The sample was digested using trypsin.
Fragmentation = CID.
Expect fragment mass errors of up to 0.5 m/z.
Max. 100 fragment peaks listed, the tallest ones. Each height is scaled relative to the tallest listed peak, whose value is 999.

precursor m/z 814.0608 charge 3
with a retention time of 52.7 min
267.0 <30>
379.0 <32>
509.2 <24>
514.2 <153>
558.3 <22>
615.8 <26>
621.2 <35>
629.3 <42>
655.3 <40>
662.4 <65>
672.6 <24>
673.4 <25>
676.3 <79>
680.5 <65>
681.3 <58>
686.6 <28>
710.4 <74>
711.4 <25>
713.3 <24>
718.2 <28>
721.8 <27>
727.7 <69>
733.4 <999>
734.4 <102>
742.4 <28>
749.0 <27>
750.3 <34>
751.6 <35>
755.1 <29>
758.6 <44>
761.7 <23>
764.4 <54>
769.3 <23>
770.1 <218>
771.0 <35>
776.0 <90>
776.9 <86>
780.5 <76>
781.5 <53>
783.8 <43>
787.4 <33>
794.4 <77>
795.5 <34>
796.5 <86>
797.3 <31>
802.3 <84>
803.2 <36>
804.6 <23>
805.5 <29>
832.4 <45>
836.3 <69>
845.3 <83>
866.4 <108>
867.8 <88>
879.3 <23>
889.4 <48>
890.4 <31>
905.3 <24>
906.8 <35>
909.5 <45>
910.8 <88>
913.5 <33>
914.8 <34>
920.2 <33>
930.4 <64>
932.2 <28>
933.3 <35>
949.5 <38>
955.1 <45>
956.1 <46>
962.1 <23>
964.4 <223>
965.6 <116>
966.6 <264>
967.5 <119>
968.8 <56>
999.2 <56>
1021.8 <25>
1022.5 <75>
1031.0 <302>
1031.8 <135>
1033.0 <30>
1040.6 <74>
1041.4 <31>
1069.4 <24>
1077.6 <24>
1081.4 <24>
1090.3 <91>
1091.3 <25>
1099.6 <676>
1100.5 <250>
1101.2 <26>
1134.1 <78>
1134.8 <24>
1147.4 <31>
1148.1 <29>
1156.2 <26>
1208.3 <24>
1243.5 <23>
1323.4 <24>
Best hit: IQHELEEAEERADIAESQ(+0.98)VNK isolated at M+1 [fairly high]
Elemental formula: C101H163N29O41
Theoretical neutral mass: 2438.1561 Da
Cleavages seen: 9 of 20
Assigned peaks: y8 at 889.4 | y15++ at 845.3 | y17++ at 966.6 | y18++ at 1031.0 | y19++ at 1099.6 | b5 at 621.2 | b6 at 750.3 | b7 at 879.3 | b13++ at 776.0 | b15++ at 867.8 | b19++ at 1090.3 | y19+++ or b6-NH3 at 733.4 | y8 iso1 at 890.4